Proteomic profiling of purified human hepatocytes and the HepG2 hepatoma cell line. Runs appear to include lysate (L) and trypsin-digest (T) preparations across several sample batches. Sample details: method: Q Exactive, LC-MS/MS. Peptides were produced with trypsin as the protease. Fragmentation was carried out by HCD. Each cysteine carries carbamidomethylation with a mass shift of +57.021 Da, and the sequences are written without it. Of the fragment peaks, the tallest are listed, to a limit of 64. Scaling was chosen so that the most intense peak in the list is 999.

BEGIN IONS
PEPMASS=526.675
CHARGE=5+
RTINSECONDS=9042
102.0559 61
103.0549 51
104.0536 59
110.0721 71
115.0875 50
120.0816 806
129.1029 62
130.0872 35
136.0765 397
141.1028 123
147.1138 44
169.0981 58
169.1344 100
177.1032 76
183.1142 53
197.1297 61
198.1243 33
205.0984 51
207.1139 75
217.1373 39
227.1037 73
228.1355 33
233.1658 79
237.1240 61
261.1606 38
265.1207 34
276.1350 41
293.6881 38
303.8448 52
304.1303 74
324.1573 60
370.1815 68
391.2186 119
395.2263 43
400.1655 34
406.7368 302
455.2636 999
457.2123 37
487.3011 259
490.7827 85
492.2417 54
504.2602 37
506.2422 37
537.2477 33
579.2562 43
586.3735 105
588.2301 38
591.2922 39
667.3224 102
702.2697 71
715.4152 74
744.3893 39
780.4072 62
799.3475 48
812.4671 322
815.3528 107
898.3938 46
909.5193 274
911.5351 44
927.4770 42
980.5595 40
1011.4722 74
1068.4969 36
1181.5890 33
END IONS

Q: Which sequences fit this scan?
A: LNDGHFMPVLGFGTYAPPEVPRSK, 99%

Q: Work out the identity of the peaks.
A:
- 455.2636: y8++
- 120.0816: Imm-F
- 136.0765: Imm-Y
- 812.4671: y7+
- 406.7368: y7++
- 909.5193: y8+
- 487.3011: y4+
- 141.1028: AP-CO internal
- 815.3528: b7+
- 586.3735: y5+
- 169.1344: PV-CO internal
- 490.7827: y9++
- 177.1032: GF-CO internal
- 1011.4722: b9+
- 715.4152: y6+
- 227.1037: PE internal
- 110.0721: Imm-H
- 129.1029: y1-H2O+
- 102.0559: Imm-E
- 197.1297: PV internal
- 237.1240: TY-CO internal
- 324.1573: PPE internal
- 104.0536: Imm-M
- 169.0981: AP internal
- 303.8448: y8+++
- 205.0984: GF internal
- 147.1138: y1+
- 980.5595: y9+
- 591.2922: b11++
- 744.3893: y14-H2O++
- 293.6881: y5++
- 506.2422: b9++
- 130.0872: y1-NH3+
- 265.1207: TY internal
- 228.1355: b2+
- 1181.5890: b11+
- 537.2477: b5+

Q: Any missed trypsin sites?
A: 1 found, after R22.

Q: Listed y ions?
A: y1, y4, y5, y6, y7, y8 and y9.